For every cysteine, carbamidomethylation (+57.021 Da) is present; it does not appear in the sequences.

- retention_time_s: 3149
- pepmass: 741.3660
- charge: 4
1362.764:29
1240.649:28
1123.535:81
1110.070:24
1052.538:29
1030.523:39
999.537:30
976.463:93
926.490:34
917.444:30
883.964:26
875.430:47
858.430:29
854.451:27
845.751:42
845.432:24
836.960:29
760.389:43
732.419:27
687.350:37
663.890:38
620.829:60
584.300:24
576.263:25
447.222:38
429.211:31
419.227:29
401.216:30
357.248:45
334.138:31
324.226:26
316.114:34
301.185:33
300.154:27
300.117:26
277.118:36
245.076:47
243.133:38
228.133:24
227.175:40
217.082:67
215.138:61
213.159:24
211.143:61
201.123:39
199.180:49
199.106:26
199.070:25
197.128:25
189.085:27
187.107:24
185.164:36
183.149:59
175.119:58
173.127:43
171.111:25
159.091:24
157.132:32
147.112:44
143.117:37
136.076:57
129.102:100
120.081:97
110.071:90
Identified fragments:
175.12,y1 +R
760.39,y6
875.43,y7 +D
976.46,y8 +T
1123.54,y9 +F
687.35,y11^2+ +LH
858.43,y14^2+ +KVD
1052.54,y17^2+ +FQL
1110.07,y18^2+ +D
845.43,y21^3+ +SEV
245.08,b2 +ED
316.11,b3 +A
429.21,y7-18^2+
217.08,a2
300.15,int(DAL)
110.07,imm(H)
120.08,imm(F)
Rank 1: EDALSEVDFQLKVDLHFTDSEQQLR, probability 99%
Mods: none
Precursor mass error: -0.2 ppm
Share of listed intensity explained: 33%
Stretches of unproven order: E1-D2, S5-V7, F9-L11, K12-D14, L15-H16, S20-L24

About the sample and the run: Conditions of this sample: run type: standard. Fragmentation was carried out by HCD. The peptides are synthetic standards.